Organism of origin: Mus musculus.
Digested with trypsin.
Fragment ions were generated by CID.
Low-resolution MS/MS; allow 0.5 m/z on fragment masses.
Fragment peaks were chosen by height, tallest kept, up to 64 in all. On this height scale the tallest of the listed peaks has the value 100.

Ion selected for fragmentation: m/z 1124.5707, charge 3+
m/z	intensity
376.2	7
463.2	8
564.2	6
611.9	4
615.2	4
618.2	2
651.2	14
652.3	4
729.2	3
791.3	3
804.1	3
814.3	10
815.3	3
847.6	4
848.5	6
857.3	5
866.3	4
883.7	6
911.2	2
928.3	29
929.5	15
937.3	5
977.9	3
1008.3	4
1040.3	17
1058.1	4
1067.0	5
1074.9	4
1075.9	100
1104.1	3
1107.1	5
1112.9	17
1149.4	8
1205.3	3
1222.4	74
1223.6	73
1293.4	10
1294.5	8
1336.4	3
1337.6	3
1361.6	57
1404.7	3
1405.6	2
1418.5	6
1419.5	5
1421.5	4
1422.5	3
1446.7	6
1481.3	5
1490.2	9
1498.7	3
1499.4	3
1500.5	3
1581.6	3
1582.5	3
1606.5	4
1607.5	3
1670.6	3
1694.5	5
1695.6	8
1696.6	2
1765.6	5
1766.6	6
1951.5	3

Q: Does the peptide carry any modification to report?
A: The answer is yes: a TMT 6/10/11-plex tag on the N-terminus, carbamidomethylation on C2 and a TMT 6/10/11-plex tag on K26.

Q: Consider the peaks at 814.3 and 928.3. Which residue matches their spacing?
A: The two peaks differ by 114.0; this matches asparagine (N), residue mass 114.0.

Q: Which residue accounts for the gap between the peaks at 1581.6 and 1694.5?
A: Subtraction gives 112.9, which matches the residue mass of leucine or isoleucine (L/I) (113.1).

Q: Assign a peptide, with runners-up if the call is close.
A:
1. [TMT6plex]-EC[Carbamidomethyl]VTFAADVPVYIAGQQAFFNYSTSK[TMT6plex] (0.99)

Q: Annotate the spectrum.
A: {"y1": 376.2, "y2": 463.2, "y3": 564.2, "y4": 651.2, "y5": 814.3, "y6": 928.3, "y9": 1293.4, "y10": 1421.5, "y12": 1606.5, "b3": 618.2, "b5": 866.3, "b6": 937.3, "b7": 1008.3, "b11": 1418.5, "b12": 1581.6, "b13": 1694.5, "b14": 1765.6, "b17++": 1040.3, "b22++": 1361.6, "y6-NH3": 911.2, "y17++ or b18++": 1075.9, "y8 or b9": 1222.4, "y4 13C": 652.3, "y5 13C": 815.3, "y6 13C": 929.5, "y9 13C": 1294.5, "b11 13C": 1419.5, "y10 13C": 1422.5, "b12 13C": 1582.5, "y12 13C": 1607.5, "b14 13C": 1766.6}

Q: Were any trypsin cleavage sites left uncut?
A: No, none.

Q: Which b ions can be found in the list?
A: b3, b5, b6, b7, b11, b12, b13, b14, b17 and b22.

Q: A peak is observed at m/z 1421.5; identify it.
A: m/z 1421.5 is assigned as y10, that is, the last 10 residues (QAFFNYSTSK), charge 1+.